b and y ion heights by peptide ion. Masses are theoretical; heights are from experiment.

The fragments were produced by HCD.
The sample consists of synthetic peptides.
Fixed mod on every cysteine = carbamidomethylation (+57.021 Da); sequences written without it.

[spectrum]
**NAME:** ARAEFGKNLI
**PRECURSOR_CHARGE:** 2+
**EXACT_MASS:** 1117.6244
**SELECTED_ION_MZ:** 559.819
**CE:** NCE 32
  m=132.102 h=5 y1
  m=245.186 h=17 y2
  m=299.183 h=2 b3
  m=359.229 h=2 y3
  m=380.709 h=14 b7^2
  m=410.732 h=1 y7^2
  m=428.225 h=26 b4
  m=437.730 h=100 b8^2
  m=487.324 h=2 y4
  m=494.272 h=66 b9^2
  m=544.345 h=1 y5
  m=575.294 h=19 b5
  m=632.315 h=48 b6
  m=691.414 h=1 y6
  m=760.410 h=97 b7
  m=820.456 h=1 y7
  m=874.453 h=27 b8
  m=891.493 h=1 y8
  m=987.537 h=2 b9

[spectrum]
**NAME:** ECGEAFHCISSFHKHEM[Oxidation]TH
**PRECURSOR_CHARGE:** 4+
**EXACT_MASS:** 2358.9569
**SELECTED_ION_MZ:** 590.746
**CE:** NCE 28
  m=129.066 h=50 y2^2
  m=156.077 h=21 y1
  m=257.124 h=3 y2
  m=290.081 h=7 b2
  m=335.634 h=2 y5^2
  m=347.102 h=3 b3
  m=399.682 h=3 y6^2
  m=404.160 h=3 y3
  m=416.158 h=1 b7^2
  m=468.211 h=6 y7^2
  m=510.559 h=1 y12^3
  m=533.202 h=4 y4
  m=541.745 h=2 y8^2
  m=556.245 h=26 y13^3
  m=585.261 h=6 y9^2
  m=605.268 h=21 y14^3
  m=628.777 h=15 y10^2
  m=628.947 h=43 y15^3
  m=671.961 h=8 y16^3
  m=690.969 h=100 y17^3
  m=744.312 h=7 y18^3
  m=765.335 h=24 y12^2
  m=798.356 h=6 y6
  m=833.864 h=11 y13^2
  m=907.398 h=2 y14^2
  m=935.415 h=3 y7
  m=942.917 h=2 y15^2

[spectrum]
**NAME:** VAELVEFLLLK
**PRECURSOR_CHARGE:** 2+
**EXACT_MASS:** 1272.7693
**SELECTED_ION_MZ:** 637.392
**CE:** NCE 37
  m=147.113 h=18 y1
  m=171.113 h=100 b2
  m=260.197 h=26 y2
  m=300.155 h=55 b3
  m=373.281 h=29 y3
  m=413.239 h=12 b4
  m=431.276 h=1 y7^2
  m=486.365 h=16 y4
  m=512.308 h=1 b5
  m=633.433 h=21 y5
  m=641.350 h=1 b6
  m=762.476 h=28 y6
  m=788.419 h=1 b7
  m=861.544 h=23 y7
  m=901.503 h=1 b8
  m=974.628 h=10 y8
  m=1103.671 h=7 y9
  m=1174.708 h=5 y10

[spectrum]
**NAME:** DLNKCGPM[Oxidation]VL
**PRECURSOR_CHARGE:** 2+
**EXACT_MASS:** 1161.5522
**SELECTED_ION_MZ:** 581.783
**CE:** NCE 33
  m=132.102 h=42 y1
  m=229.118 h=100 b2
  m=231.170 h=79 y2
  m=343.161 h=27 b3
  m=344.658 h=4 b6^2
  m=378.206 h=6 y3
  m=393.184 h=27 b7^2
  m=466.702 h=27 b8^2
  m=467.728 h=2 y8^2
  m=471.256 h=8 b4
  m=475.258 h=27 y4
  m=532.280 h=11 y5
  m=631.287 h=16 b5
  m=688.308 h=35 b6
  m=692.311 h=13 y6
  m=785.361 h=2 b7
  m=820.406 h=25 y7
  m=932.396 h=30 b8
  m=934.448 h=37 y8
  m=1031.465 h=5 b9

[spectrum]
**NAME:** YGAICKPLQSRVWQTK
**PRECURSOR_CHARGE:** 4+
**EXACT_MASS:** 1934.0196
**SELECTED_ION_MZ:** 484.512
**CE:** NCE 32
  m=147.113 h=16 y1
  m=221.092 h=22 b2
  m=248.160 h=11 y2
  m=292.129 h=10 b3
  m=376.219 h=2 y3
  m=405.213 h=2 b4
  m=414.903 h=6 y10^3
  m=452.754 h=1 y7^2
  m=457.602 h=1 y11^3
  m=510.945 h=27 y12^3
  m=516.783 h=7 y8^2
  m=548.640 h=19 y13^3
  m=562.298 h=4 y4
  m=563.296 h=2 b14^3
  m=572.319 h=25 y14^3
  m=573.325 h=11 y9^2
  m=591.326 h=100 y15^3
  m=621.851 h=92 y10^2
  m=685.899 h=31 y11^2
  m=693.339 h=2 b6
  m=765.914 h=43 y12^2
  m=822.456 h=8 y13^2
  m=904.500 h=3 y7
  m=1032.558 h=4 y8
  m=1145.643 h=1 y9
  m=1242.695 h=10 y10

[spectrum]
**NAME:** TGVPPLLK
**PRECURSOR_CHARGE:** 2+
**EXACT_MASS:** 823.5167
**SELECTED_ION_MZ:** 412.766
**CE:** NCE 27
  m=147.113 h=1 y1
  m=159.076 h=17 b2
  m=235.670 h=1 y4^2
  m=258.145 h=9 b3
  m=260.197 h=1 y2
  m=284.197 h=12 y5^2
  m=333.731 h=2 y6^2
  m=355.198 h=1 b4
  m=373.281 h=1 y3
  m=452.250 h=1 b5
  m=470.334 h=7 y4
  m=565.334 h=1 b6
  m=567.386 h=100 y5
  m=666.455 h=5 y6
  m=678.419 h=1 b7
  m=723.476 h=5 y7

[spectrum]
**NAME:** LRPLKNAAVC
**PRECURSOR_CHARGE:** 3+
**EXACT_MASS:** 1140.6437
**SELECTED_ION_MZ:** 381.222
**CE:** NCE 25
  m=179.048 h=100 y1
  m=270.192 h=16 b2
  m=278.117 h=8 y2
  m=397.256 h=11 b7^2
  m=432.774 h=27 b8^2
  m=480.329 h=12 b4
  m=482.309 h=18 b9^2
  m=608.424 h=10 b5

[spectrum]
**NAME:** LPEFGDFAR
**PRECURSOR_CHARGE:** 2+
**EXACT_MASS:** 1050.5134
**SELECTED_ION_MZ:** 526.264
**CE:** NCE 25
  m=175.119 h=1 y1
  m=211.144 h=6 b2
  m=246.156 h=1 y2
  m=283.140 h=1 y5^2
  m=340.187 h=4 b3
  m=356.674 h=1 y6^2
  m=393.224 h=4 y3
  m=421.196 h=1 y7^2
  m=469.722 h=100 y8^2
  m=487.255 h=2 b4
  m=508.251 h=1 y4
  m=544.277 h=1 b5
  m=565.273 h=8 y5
  m=659.304 h=1 b6
  m=712.341 h=14 y6
  m=806.372 h=1 b7
  m=841.384 h=16 y7
  m=877.409 h=1 b8
  m=938.437 h=7 y8

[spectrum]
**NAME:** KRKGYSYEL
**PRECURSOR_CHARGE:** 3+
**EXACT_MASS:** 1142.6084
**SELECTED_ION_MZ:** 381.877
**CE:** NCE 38
  m=132.102 h=100 y1
  m=285.203 h=10 b2
  m=317.195 h=5 b5^2
  m=360.711 h=11 b6^2
  m=413.298 h=4 b3
  m=442.243 h=9 b7^2
  m=470.320 h=10 b4
  m=633.383 h=26 b5
  m=720.415 h=19 b6
  m=883.478 h=3 b7

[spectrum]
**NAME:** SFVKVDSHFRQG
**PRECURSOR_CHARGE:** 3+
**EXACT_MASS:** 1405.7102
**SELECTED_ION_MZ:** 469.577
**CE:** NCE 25
  m=204.098 h=1 y2
  m=235.108 h=24 b2
  m=254.137 h=1 y4^2
  m=322.667 h=7 y5^2
  m=334.176 h=3 b3
  m=360.199 h=4 y3
  m=366.183 h=57 y6^2
  m=423.696 h=3 y7^2
  m=450.732 h=6 b8^2
  m=462.271 h=1 b4
  m=473.230 h=19 y8^2
  m=507.267 h=23 y4
  m=524.267 h=1 b9^2
  m=537.278 h=54 y9^2
  m=561.340 h=2 b5
  m=586.812 h=100 y10^2
  m=602.317 h=1 b10^2
  m=644.326 h=2 y5
  m=660.346 h=4 y11^2
  m=666.346 h=1 b11^2
  m=676.366 h=21 b6
  m=731.358 h=3 y6
  m=763.398 h=2 b7
  m=846.385 h=4 y7
  m=900.457 h=1 b8
  m=945.454 h=5 y8